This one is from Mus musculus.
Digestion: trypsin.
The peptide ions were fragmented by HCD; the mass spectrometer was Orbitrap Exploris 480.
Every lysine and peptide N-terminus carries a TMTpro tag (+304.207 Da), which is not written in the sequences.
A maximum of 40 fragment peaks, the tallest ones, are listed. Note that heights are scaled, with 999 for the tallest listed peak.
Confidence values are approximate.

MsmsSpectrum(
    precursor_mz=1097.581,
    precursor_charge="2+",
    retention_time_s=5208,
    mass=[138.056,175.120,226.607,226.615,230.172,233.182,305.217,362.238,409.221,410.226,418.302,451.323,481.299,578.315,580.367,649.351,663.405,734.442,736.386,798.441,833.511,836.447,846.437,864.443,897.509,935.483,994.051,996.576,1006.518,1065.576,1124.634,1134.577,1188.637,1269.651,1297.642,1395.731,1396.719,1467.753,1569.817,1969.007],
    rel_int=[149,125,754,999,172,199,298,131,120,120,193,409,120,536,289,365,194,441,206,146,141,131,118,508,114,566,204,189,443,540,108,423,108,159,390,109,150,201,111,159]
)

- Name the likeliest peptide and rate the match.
  GTDASQAAQYVAM[+15.9949]EK
Estimated confidence: 99%
Competing matches: nothing close

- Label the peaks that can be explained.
  intact tag: 305.217
b(1): 362.238
y(1): 451.323
b(3): 578.315
y(2): 580.367
b(4): 649.351
y(3)-CH4SO: 663.405
y(4)-CH4SO: 734.442
b(5): 736.386
y(4): 798.441
y(5)-CH4SO: 833.511
a(6): 836.447
b(6)-H2O: 846.437
b(6): 864.443
y(5): 897.509
b(7): 935.483
y(6)-CH4SO: 996.576
b(8): 1006.518
p-CH4SO++: 1065.576
y(7)-CH4SO: 1124.634
b(9): 1134.577
y(7): 1188.637
a(10): 1269.651
b(10): 1297.642
b(11): 1396.719
b(12): 1467.753

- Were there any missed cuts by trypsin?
  There are none.

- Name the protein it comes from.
  Sickle tail protein (Skt, A2AQ25), residues 828 to 842 (other genes whose proteins hold it: 1).